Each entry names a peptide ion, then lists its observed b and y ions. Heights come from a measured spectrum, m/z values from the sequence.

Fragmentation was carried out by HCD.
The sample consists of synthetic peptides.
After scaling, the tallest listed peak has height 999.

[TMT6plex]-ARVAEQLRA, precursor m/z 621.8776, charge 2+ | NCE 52
246.156 383 y2
301.207 723 b1
314.211 85 b4^2
359.240 191 y3
378.732 872 b5^2
442.761 425 b6^2
457.308 383 b2
487.299 468 y4
499.303 106 b7^2
616.341 468 y5
627.414 128 b4
687.378 234 y6
756.457 999 b5
786.447 213 y7
884.515 276 b6

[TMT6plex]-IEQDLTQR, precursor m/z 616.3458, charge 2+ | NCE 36
175.119 500 y1
303.178 80 y2
343.254 260 b1
404.225 50 y3
472.297 270 b2
517.309 659 y4
600.355 120 b3
715.382 999 b4
760.395 120 y6
828.466 190 b5
889.437 130 y7
929.514 90 b6

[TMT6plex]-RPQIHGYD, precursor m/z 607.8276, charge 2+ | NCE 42
297.108 110 y2
362.737 150 b4^2
386.271 420 b1
431.266 999 b5^2
459.777 929 b6^2
483.324 200 b2
491.188 440 y4
541.309 110 b7^2
604.273 60 y5
611.383 410 b3
724.467 260 b4
829.384 180 y7
861.526 100 b5
918.547 70 b6

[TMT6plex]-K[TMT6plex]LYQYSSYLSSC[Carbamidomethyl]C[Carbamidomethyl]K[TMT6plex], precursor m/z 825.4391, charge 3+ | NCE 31
348.672 111 y3^2
376.276 222 y1
432.291 111 b3^2
496.321 444 b4^2
536.306 222 y2
577.852 222 b5^2
621.368 333 b6^2
664.884 666 b7^2
696.337 222 y3
746.416 666 b8^2
783.369 333 y4
802.958 777 b9^2
846.474 222 b10^2
870.401 999 y5
983.485 333 y6
1233.581 222 y8
1491.825 111 b8

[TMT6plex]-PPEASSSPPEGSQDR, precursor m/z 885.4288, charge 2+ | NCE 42
175.119 999 y1
290.146 80 y2
327.223 110 b1
418.204 80 y3
424.276 20 b2
505.237 60 y4
553.318 410 b3
562.258 839 y5
624.355 260 b4
691.301 40 y6
711.387 110 b5
788.353 90 y7
798.419 210 b6
972.438 120 y9
1059.470 90 y10
1146.502 100 y11
1208.600 50 b10
1217.539 190 y12
1346.582 30 y13
1443.635 240 y14

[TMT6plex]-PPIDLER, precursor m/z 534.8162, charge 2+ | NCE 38
175.119 999 y1
304.162 50 y2
327.223 50 b1
417.246 849 y3
424.276 10 b2
532.273 40 y4
537.360 100 b3
645.357 10 y5
652.387 679 b4
742.409 180 y6
765.471 110 b5
894.513 150 b6

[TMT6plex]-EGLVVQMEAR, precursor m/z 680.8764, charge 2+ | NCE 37
175.119 689 y1
246.156 859 y2
359.213 270 b1
375.199 70 y3
416.234 360 b2
506.239 80 y4
529.318 529 b3
628.387 999 b4
634.298 50 y5
727.455 589 b5
733.366 170 y6
832.435 200 y7
855.514 450 b6
945.519 100 y8
986.554 140 b7
1002.540 549 y9
1115.597 240 b8

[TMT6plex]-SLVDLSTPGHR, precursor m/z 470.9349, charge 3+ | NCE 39
175.119 210 y1
233.630 190 y4^2
284.154 10 y5^2
312.178 50 y2
317.202 120 b1
369.199 160 y3
430.286 390 b2
466.252 679 y4
529.355 240 b3
567.300 100 y5
644.382 999 b4
654.332 180 y6
757.466 90 b5
767.416 20 y7
844.498 40 b6
882.443 20 y8

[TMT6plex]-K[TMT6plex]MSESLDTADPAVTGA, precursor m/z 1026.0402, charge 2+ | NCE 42
147.076 111 y2
248.124 155 y3
347.193 22 y4
515.282 44 y6
587.428 511 b1
675.871 400 b8^2
711.389 133 b9^2
718.469 155 b2
768.903 999 b10^2
805.501 89 b3
817.429 22 b11^2
934.543 200 b4
1021.575 178 b5
1134.659 67 b6
1249.686 289 b7
1350.734 67 b8
1421.771 44 b9
1536.798 111 b10

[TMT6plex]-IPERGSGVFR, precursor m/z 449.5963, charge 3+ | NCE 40
175.119 669 y1
322.187 140 y2
343.254 999 b1
363.229 100 b4^2
389.720 290 y7^2
391.740 20 b5^2
421.256 90 y3
435.256 40 b6^2
440.307 20 b2
454.241 20 y8^2
463.766 370 b7^2
478.277 220 y4
502.767 539 y9^2
513.301 220 b8^2
565.309 140 y5
569.350 180 b3
586.835 120 b9^2
622.331 400 y6
926.526 30 b7
1004.527 10 y9
1025.594 10 b8

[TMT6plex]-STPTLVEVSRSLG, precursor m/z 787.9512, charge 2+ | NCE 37
317.202 809 b1
418.250 839 b2
618.357 659 y6
650.377 460 b10^2
729.434 629 b5
747.400 240 y7
750.435 210 b12^2
828.503 390 b6
846.468 200 y8
957.545 529 b7
959.552 230 y9
1056.614 230 b8
1060.600 220 y10
1157.652 999 y11
1258.700 180 y12

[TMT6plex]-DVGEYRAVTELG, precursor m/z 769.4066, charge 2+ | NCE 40
189.123 170 y2
318.166 10 y3
345.197 999 b1
444.266 230 b2
475.251 280 b6^2
501.287 230 b3
510.769 70 b7^2
589.319 40 y6
610.827 40 b9^2
630.330 919 b4
675.349 170 b10^2
731.891 20 b11^2
745.420 40 y7
793.393 220 b5
908.484 310 y8
1020.531 20 b7
1037.526 20 y9
1094.548 100 y10
1193.616 390 y11

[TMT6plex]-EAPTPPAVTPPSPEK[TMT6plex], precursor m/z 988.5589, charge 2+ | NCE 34
359.213 559 b1
376.276 280 y1
430.250 809 b2
505.318 10 y2
527.303 130 b3
602.371 440 y3
626.361 20 y10^2
628.350 649 b4
674.887 360 y11^2
689.403 110 y4
725.403 30 b5
773.938 10 y13^2
786.456 160 y5
809.456 20 y14^2
883.509 999 y6
893.493 110 b7
984.556 200 y7
992.561 130 b8
1083.625 40 y8
1093.609 140 b9
1154.662 20 y9
1251.715 50 y10
1348.767 140 y11
1546.868 20 y13